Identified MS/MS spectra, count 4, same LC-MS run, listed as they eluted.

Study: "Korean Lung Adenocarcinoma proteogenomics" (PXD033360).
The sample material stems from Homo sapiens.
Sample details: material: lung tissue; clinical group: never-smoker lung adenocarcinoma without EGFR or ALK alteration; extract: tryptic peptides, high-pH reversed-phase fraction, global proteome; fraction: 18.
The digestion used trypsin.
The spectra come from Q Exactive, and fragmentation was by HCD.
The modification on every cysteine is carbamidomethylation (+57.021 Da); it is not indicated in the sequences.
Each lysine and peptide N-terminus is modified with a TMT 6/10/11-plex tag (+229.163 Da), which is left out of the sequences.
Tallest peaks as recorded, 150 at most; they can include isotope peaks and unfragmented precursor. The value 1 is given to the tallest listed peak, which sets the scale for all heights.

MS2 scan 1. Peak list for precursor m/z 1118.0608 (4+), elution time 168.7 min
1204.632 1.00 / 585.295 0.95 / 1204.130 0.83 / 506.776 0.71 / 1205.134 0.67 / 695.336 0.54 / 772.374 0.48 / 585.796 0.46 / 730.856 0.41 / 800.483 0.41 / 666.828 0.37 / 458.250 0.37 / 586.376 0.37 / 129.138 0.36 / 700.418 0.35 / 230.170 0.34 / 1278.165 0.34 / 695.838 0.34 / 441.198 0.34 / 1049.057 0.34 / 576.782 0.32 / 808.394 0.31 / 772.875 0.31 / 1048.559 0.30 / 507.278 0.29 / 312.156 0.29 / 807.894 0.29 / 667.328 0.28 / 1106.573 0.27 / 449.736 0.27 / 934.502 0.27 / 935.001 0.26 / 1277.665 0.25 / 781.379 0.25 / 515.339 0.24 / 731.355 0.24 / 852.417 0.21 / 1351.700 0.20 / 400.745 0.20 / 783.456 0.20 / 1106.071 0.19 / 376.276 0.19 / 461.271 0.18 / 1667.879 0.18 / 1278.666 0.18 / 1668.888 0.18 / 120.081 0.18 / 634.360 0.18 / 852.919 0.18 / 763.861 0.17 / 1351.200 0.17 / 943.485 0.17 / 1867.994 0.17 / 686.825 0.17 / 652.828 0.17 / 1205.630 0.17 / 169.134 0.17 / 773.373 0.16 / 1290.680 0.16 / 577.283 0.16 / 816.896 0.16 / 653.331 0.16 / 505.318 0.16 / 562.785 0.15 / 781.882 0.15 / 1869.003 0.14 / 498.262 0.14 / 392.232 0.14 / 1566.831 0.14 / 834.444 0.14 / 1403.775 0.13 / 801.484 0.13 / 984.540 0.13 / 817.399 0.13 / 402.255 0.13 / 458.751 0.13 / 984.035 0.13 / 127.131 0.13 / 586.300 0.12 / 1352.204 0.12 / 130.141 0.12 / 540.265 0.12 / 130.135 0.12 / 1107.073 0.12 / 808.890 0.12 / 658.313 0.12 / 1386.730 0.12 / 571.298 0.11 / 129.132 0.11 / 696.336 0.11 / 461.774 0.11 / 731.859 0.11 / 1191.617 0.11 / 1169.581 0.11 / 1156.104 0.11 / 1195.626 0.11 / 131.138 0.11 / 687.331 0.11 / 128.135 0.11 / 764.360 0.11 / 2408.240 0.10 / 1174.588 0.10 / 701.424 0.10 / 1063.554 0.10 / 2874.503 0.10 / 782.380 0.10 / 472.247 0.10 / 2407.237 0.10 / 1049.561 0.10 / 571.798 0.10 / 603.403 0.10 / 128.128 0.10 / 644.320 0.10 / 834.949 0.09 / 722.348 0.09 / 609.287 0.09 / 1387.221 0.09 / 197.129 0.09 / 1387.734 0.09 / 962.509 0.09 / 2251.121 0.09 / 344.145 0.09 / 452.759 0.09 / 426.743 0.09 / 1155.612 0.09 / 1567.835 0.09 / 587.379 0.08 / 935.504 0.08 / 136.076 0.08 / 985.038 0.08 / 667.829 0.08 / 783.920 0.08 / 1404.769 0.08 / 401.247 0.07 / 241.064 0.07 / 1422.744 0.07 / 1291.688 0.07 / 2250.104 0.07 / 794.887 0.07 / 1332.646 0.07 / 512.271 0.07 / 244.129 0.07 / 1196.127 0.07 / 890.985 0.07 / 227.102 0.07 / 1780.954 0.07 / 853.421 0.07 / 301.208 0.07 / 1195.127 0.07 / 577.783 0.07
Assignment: ATIANM[+15.9949]CPEYGATAAFFPVDEVSITYLVQTGRDEEK isolated at M+1, strong, 90%; or ATIANMCP[+15.9949]EYGATAAFFPVDEVSITYLVQTGRDEEK isolated at M+1, very weak, 10%
Positional isomers that this scan does not fully resolve.
Marked peaks, taking the likeliest candidate:
* 120.081 = F immonium
* 127.131 = tag reporter
* 128.128 = tag reporter
* 128.135 = tag reporter
* 129.132 = tag reporter
* 129.138 = tag reporter
* 130.135 = tag reporter
* 130.141 = tag reporter
* 131.138 = tag reporter
* 136.076 = Y immonium
* 230.170 = intact tag
* 244.129 = int ATA
* 301.208 = b1
* 312.156 = int PVD
* 344.145 = int VDE
* 376.276 = y1
* 402.255 = b2
* 441.198 = int PVDE
* 505.318 = y2
* 515.339 = b3
* 540.265 = int PVDEV
* 586.376 = b4
* 587.379 = b4+i
* 634.360 = y3
* 700.418 = b5
* 701.424 = b5+i
* 783.456 = b6-CH4SO
* 783.920 = y11^2
* 834.444 = y12^2
* 834.949 = y12^2+i
* 890.985 = y13^2
* 934.502 = y14^2
* 935.001 = y14^2+i
* 935.504 = y14^2+2i
* 943.485 = b7-CH4SO
* 962.509 = y6
* 984.035 = y15^2
* 984.540 = y15^2+i
* 985.038 = y15^2+2i
* 1048.559 = y16^2
* 1049.057 = y16^2+i
* 1049.561 = y16^2+2i
* 1063.554 = y7
* 1106.071 = y17^2
* 1106.573 = y17^2+i
* 1107.073 = y17^2+2i
* 1155.612 = y18^2
* 1169.581 = b9-CH4SO
* 1174.588 = y8-NH3
* 1191.617 = y8
* 1195.127 = y19-H2O^2
* 1195.626 = y19-H2O^2+i
* 1196.127 = y19-H2O^2+2i
* 1204.130 = y19^2
* 1204.632 = y19^2+i
* 1205.134 = y19^2+2i
* 1205.630 = y19^2+3i
* 1277.665 = y20^2
* 1278.165 = y20^2+i
* 1278.666 = y20^2+2i
* 1290.680 = y9
* 1291.688 = y9+i
* 1332.646 = b10-CH4SO
* 1351.200 = y21^2
* 1351.700 = y21^2+i
* 1352.204 = y21^2+2i
* 1386.730 = y22^2
* 1387.221 = y22^2+i
* 1387.734 = y22^2+2i
* 1403.775 = y10
* 1404.769 = y10+i
* 1566.831 = y11
* 1567.835 = y11+i
* 1667.879 = y12
* 1668.888 = y12+i
* 1780.954 = y13
* 1867.994 = y14
* 1869.003 = y14+i
* 2407.237 = y19
* 2408.240 = y19+i

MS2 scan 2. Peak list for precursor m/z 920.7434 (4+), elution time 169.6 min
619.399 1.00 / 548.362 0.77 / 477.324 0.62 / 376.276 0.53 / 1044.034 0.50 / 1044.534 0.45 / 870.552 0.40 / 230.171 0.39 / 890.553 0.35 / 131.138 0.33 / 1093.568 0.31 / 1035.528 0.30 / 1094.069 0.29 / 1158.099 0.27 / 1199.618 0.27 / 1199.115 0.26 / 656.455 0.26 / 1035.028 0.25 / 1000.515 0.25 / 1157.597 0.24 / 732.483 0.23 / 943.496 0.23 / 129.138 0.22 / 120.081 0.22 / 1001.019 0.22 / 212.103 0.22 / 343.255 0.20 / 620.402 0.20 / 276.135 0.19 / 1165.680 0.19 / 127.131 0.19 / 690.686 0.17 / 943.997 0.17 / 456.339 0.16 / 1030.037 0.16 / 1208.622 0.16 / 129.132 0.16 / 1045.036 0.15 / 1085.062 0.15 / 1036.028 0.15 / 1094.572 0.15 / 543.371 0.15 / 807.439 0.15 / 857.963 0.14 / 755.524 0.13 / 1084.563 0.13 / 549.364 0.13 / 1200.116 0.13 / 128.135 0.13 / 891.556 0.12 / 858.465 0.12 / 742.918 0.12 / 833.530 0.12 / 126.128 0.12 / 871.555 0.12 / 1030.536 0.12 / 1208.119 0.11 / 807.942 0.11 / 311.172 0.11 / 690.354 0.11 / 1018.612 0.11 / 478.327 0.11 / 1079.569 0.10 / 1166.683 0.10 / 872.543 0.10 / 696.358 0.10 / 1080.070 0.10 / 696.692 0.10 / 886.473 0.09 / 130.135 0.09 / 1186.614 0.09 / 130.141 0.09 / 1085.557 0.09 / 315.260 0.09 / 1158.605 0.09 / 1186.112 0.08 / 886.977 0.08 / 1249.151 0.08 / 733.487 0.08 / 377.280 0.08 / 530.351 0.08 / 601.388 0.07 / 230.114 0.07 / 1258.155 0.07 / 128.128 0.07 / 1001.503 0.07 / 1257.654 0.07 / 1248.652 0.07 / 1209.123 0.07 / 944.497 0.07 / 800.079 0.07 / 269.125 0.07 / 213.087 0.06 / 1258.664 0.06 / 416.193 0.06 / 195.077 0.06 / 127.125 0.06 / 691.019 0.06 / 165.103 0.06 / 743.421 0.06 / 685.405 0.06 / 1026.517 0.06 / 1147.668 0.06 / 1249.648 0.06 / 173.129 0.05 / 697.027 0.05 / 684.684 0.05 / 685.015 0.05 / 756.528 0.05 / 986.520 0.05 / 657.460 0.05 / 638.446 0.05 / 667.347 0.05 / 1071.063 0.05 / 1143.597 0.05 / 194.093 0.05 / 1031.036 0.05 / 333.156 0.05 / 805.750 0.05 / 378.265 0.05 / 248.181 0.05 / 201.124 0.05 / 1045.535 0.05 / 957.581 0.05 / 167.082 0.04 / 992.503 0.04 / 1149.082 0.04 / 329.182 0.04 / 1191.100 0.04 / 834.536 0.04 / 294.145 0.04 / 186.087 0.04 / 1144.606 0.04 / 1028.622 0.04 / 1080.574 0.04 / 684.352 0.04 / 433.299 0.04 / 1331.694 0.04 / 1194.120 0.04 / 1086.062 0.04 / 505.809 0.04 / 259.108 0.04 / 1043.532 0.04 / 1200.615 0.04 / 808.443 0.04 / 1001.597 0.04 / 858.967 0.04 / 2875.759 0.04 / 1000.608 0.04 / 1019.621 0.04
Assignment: LLSLVDSAGQRDETGNNSVQTVFQGTLAATK isolated at M+1, strong, 90%
Marked peaks:
* 120.081 = F immonium
* 126.128 = tag reporter
* 127.125 = tag reporter
* 127.131 = tag reporter
* 128.128 = tag reporter
* 128.135 = tag reporter
* 129.132 = tag reporter
* 129.138 = tag reporter
* 130.135 = tag reporter
* 130.141 = tag reporter
* 131.138 = tag reporter
* 173.129 = int LS-CO
* 186.087 = int GQ
* 201.124 = int LS
* 212.103 = int QT-H2O
* 230.114 = int QT
* 230.171 = intact tag
* 276.135 = int FQ
* 311.172 = int VQT-H2O
* 315.260 = a1
* 329.182 = int VQT
* 333.156 = int FQG
* 343.255 = b1
* 376.276 = y1
* 377.280 = y1+i
* 456.339 = b2
* 477.324 = y2
* 478.327 = y2+i
* 530.351 = y3-H2O
* 543.371 = b3
* 548.362 = y3
* 549.364 = y3+i
* 601.388 = y4-H2O
* 619.399 = y4
* 620.402 = y4+i
* 638.446 = b4-H2O
* 656.455 = b4
* 657.460 = b4+i
* 685.405 = b11^2
* 732.483 = y5
* 733.487 = y5+i
* 742.918 = b12^2
* 743.421 = b12^2+i
* 755.524 = b5
* 756.528 = b5+i
* 807.439 = b13^2
* 807.942 = b13^2+i
* 808.443 = b13^2+2i
* 833.530 = y6
* 834.536 = y6+i
* 857.963 = b14^2
* 858.465 = b14^2+i
* 858.967 = b14^2+2i
* 870.552 = b6
* 871.555 = b6+i
* 872.543 = y7-H2O
* 886.473 = b15^2
* 886.977 = b15^2+i
* 890.553 = y7
* 891.556 = y7+i
* 943.496 = b16^2
* 943.997 = b16^2+i
* 944.497 = b16^2+2i
* 957.581 = b7
* 1000.515 = b17^2
* 1000.608 = y8-H2O
* 1001.019 = b17^2+i
* 1018.612 = y8
* 1019.621 = y8+i
* 1028.622 = b8
* 1035.028 = b18-H2O^2
* 1035.528 = b18-H2O^2+i
* 1036.028 = b18-H2O^2+2i
* 1044.034 = b18^2
* 1044.534 = b18^2+i
* 1045.036 = b18^2+2i
* 1045.535 = b18^2+3i
* 1084.563 = b19-H2O^2
* 1085.062 = b19-H2O^2+i
* 1085.557 = b19-H2O^2+2i
* 1086.062 = b19-H2O^2+3i
* 1093.568 = b19^2
* 1094.069 = b19^2+i
* 1094.572 = b19^2+2i
* 1147.668 = y9-H2O
* 1149.082 = b20-NH3^2
* 1157.597 = b20^2
* 1158.099 = b20^2+i
* 1158.605 = b20^2+2i
* 1165.680 = y9
* 1166.683 = y9+i
* 1199.115 = b21-H2O^2
* 1199.618 = b21-H2O^2+i
* 1200.116 = b21-H2O^2+2i
* 1200.615 = b21-H2O^2+3i
* 1208.119 = b21^2
* 1208.622 = b21^2+i
* 1209.123 = b21^2+2i
* 1248.652 = b22-H2O^2
* 1249.151 = b22-H2O^2+i
* 1249.648 = b22-H2O^2+2i
* 1257.654 = b22^2
* 1258.155 = b22^2+i
* 1258.664 = b22^2+2i

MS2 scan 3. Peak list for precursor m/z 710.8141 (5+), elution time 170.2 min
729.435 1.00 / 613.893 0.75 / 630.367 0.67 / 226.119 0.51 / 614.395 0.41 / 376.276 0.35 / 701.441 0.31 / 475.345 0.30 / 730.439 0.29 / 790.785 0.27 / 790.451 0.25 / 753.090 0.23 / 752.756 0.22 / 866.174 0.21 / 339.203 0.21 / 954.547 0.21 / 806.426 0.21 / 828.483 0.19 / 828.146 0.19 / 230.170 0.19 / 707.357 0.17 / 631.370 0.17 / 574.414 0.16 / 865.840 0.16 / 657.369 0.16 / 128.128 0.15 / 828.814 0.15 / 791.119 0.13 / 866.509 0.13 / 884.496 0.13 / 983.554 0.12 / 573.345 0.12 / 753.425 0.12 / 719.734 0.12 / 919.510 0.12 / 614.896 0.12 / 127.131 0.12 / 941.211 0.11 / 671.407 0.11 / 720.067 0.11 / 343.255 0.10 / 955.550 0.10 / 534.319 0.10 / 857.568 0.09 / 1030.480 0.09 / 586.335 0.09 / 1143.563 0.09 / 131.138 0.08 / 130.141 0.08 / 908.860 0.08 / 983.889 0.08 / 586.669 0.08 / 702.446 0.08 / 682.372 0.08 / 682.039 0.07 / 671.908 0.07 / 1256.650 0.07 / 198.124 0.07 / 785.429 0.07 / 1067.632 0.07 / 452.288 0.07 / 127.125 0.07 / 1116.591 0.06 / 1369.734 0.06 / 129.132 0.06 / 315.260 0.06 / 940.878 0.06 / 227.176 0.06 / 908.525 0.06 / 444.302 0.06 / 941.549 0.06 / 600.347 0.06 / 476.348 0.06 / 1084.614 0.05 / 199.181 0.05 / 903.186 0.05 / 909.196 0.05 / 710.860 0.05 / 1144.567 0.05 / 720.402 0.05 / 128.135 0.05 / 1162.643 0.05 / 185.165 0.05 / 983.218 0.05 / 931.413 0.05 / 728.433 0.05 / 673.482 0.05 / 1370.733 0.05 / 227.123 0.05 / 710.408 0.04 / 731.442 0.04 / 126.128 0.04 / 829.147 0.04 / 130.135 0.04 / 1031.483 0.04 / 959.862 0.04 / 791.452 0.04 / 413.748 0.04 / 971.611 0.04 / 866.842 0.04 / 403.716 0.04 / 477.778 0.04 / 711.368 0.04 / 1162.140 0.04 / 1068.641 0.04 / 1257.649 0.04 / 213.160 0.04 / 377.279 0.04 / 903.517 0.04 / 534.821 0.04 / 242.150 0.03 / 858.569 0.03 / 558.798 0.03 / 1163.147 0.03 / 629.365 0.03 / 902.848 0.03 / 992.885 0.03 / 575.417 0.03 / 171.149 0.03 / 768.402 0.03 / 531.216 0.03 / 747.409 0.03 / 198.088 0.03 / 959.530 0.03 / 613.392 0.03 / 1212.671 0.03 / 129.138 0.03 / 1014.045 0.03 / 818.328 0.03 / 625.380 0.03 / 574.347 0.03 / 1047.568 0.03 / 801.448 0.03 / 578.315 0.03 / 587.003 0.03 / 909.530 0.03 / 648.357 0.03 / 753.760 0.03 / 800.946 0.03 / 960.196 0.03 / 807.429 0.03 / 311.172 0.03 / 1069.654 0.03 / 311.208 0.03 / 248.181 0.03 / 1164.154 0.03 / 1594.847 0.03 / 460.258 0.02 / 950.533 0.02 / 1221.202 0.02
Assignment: ITEGVPQLLIVLTADRSGDDVRNPSVVVK isolated at M+1, very strong, 99%
Marked peaks:
* 126.128 = tag reporter
* 127.125 = tag reporter
* 127.131 = tag reporter
* 128.128 = tag reporter
* 128.135 = tag reporter
* 129.132 = tag reporter
* 129.138 = tag reporter
* 130.135 = tag reporter
* 130.141 = tag reporter
* 131.138 = tag reporter
* 185.165 = int IV-CO
* 198.124 = int PQ-CO
* 199.181 = int LL-CO
* 213.160 = int IV
* 226.119 = int PQ
* 227.123 = int PQ+i
* 227.176 = int LL
* 230.170 = intact tag
* 242.150 = int QL
* 315.260 = a1
* 339.203 = int PQL
* 343.255 = b1
* 376.276 = y1
* 377.279 = y1+i
* 444.302 = b2
* 452.288 = int PQLL
* 475.345 = y2
* 476.348 = y2+i
* 573.345 = b3
* 574.347 = b3+i
* 574.414 = y3
* 575.417 = y3+i
* 586.335 = y14^3
* 586.669 = y14^3+i
* 587.003 = y14^3+2i
* 613.893 = y9^2
* 614.395 = y9^2+i
* 614.896 = y9^2+2i
* 630.367 = b4
* 631.370 = b4+i
* 648.357 = y16^3
* 671.407 = y10^2
* 671.908 = y10^2+i
* 673.482 = y4
* 682.039 = y17^3
* 682.372 = y17^3+i
* 701.441 = a5
* 702.446 = a5+i
* 719.734 = y18^3
* 720.067 = y18^3+i
* 720.402 = y18^3+2i
* 729.435 = b5
* 730.439 = b5+i
* 731.442 = b5+2i
* 752.756 = y19^3
* 753.090 = y19^3+i
* 753.425 = y19^3+2i
* 753.760 = y19^3+3i
* 790.451 = y20^3
* 790.785 = y20^3+i
* 791.119 = y20^3+2i
* 791.452 = y20^3+3i
* 800.946 = y13^2
* 801.448 = y13^2+i
* 828.146 = y21^3
* 828.483 = y21^3+i
* 828.814 = y21^3+2i
* 829.147 = y21^3+3i
* 857.568 = y6
* 858.569 = y6+i
* 865.840 = y22^3
* 866.174 = y22^3+i
* 866.509 = y22^3+2i
* 866.842 = y22^3+3i
* 908.525 = y23^3
* 908.860 = y23^3+i
* 909.196 = y23^3+2i
* 909.530 = y23^3+3i
* 940.878 = y24^3
* 941.211 = y24^3+i
* 941.549 = y24^3+2i
* 954.547 = b7
* 955.550 = b7+i
* 959.530 = b25^3
* 959.862 = b25^3+i
* 960.196 = b25^3+2i
* 971.611 = y7
* 1014.045 = y17-NH3^2
* 1067.632 = b8
* 1068.641 = b8+i
* 1162.140 = b20^2
* 1162.643 = b20^2+i
* 1163.147 = b20^2+2i

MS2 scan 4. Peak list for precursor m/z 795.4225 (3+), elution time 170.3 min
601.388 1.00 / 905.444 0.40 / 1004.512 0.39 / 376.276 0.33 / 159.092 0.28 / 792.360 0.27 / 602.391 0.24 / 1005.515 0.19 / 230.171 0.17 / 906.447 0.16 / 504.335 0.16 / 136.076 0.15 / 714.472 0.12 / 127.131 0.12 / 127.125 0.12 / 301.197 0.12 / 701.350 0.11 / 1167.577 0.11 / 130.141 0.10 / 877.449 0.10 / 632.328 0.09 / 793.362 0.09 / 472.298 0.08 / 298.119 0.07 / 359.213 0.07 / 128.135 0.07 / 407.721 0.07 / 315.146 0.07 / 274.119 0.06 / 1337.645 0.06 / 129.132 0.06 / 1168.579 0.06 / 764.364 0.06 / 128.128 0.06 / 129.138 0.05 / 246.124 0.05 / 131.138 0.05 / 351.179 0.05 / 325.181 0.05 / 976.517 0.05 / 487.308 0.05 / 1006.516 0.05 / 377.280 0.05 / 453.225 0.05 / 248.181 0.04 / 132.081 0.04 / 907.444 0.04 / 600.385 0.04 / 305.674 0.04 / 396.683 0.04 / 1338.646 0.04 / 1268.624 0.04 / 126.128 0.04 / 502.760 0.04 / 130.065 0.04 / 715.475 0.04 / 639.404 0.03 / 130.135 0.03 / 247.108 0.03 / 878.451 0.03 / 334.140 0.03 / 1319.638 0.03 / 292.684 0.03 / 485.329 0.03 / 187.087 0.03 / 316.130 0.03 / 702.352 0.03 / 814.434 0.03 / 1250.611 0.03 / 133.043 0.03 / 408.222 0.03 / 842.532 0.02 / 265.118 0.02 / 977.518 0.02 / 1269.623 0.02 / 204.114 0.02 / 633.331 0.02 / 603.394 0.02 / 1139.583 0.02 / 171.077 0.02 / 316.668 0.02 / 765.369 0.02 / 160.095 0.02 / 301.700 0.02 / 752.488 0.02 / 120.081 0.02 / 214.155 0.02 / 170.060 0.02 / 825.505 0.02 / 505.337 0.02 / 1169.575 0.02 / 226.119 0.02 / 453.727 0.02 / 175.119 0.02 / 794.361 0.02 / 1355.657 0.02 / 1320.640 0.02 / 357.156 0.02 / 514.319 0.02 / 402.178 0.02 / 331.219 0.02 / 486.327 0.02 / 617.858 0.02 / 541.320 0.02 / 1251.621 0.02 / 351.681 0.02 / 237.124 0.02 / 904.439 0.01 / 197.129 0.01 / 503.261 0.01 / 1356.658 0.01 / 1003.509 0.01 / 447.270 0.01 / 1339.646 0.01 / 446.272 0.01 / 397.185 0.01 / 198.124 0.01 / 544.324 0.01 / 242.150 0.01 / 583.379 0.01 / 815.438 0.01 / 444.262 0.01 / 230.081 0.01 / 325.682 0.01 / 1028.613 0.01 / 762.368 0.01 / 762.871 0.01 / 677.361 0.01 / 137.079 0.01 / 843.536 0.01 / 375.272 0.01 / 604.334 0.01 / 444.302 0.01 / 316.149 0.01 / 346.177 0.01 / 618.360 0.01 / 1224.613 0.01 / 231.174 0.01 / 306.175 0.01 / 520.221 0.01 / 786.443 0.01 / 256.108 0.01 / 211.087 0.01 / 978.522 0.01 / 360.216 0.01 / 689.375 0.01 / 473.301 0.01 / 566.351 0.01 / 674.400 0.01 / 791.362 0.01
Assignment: ELCCLVYTSWQIPQK isolated at M+1, very strong, 99%
Marked peaks:
* 126.128 = tag reporter
* 127.125 = tag reporter
* 127.131 = tag reporter
* 128.128 = tag reporter
* 128.135 = tag reporter
* 129.132 = tag reporter
* 129.138 = tag reporter
* 130.135 = tag reporter
* 130.141 = tag reporter
* 131.138 = tag reporter
* 133.043 = C(cam) immonium
* 136.076 = Y immonium
* 137.079 = Y immonium+i
* 159.092 = W immonium
* 160.095 = W immonium+i
* 198.124 = int PQ-CO
* 214.155 = int QI-CO
* 226.119 = int PQ
* 230.171 = intact tag
* 231.174 = intact tag+i
* 237.124 = int YT-CO
* 242.150 = int QI
* 246.124 = int SW-CO
* 247.108 = int YT-H2O
* 256.108 = int SW-H2O
* 265.118 = int YT
* 274.119 = int SW
* 292.684 = y3-NH3^2
* 301.197 = y3^2
* 301.700 = y3^2+i
* 315.146 = int WQ
* 316.149 = int WQ+i
* 331.219 = a1
* 359.213 = b1
* 360.216 = b1+i
* 376.276 = y1
* 377.280 = y1+i
* 402.178 = int SWQ
* 444.302 = a2
* 472.298 = b2
* 473.301 = b2+i
* 486.327 = y2-H2O
* 487.308 = y2-NH3
* 504.335 = y2
* 505.337 = y2+i
* 583.379 = y3-H2O
* 601.388 = y3
* 602.391 = y3+i
* 603.394 = y3+2i
* 604.334 = a3
* 632.328 = b3
* 633.331 = b3+i
* 714.472 = y4
* 715.475 = y4+i
* 764.364 = a4
* 765.369 = a4+i
* 792.360 = b4
* 793.362 = b4+i
* 794.361 = b4+2i
* 825.505 = y5-NH3
* 842.532 = y5
* 843.536 = y5+i
* 877.449 = a5
* 878.451 = a5+i
* 905.444 = b5
* 906.447 = b5+i
* 907.444 = b5+2i
* 976.517 = a6
* 977.518 = a6+i
* 978.522 = a6+2i
* 1004.512 = b6
* 1005.515 = b6+i
* 1006.516 = b6+2i
* 1028.613 = y6
* 1139.583 = a7
* 1167.577 = b7
* 1168.579 = b7+i
* 1169.575 = b7+2i
* 1250.611 = b8-H2O
* 1251.621 = b8-H2O+i
* 1268.624 = b8
* 1269.623 = b8+i
* 1337.645 = b9-H2O
* 1338.646 = b9-H2O+i
* 1339.646 = b9-H2O+2i
* 1355.657 = b9
* 1356.658 = b9+i